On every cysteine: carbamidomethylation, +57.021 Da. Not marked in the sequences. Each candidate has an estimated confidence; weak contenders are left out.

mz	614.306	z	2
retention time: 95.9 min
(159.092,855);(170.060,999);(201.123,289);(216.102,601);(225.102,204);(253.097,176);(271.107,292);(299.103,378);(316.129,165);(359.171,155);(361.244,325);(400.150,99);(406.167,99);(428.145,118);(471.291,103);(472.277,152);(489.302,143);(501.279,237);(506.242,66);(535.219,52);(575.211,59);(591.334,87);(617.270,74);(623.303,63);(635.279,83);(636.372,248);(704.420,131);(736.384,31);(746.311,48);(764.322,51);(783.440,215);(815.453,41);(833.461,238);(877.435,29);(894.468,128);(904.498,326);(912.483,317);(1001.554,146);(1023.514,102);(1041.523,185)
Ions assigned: [(361.244, "y3 +TLK"), (489.302, "y4 +Q"), (636.372, "y5 +F"), (783.440, "y6 +F"), (912.483, "y7 +E"), (1041.523, "y8 +E"), (316.129, "b2 +WE"), (471.291, "y4-H2O"), (472.277, "y4-NH3"), (894.468, "y7-H2O"), (1023.514, "y8-H2O"), (159.092, "imm W")]
Assignment: WEEFFQTLK (firm, 99%)
Formula: C60H82N12O16; Calculated monoisotopic mass: 1226.5972 Da; Precursor neutral mass: 1226.597 Da

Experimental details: Sample origin: Salmo salar. Sample conditions: material: blood plasma. enzyme=trypsin. Acquisition was done on Q Exactive.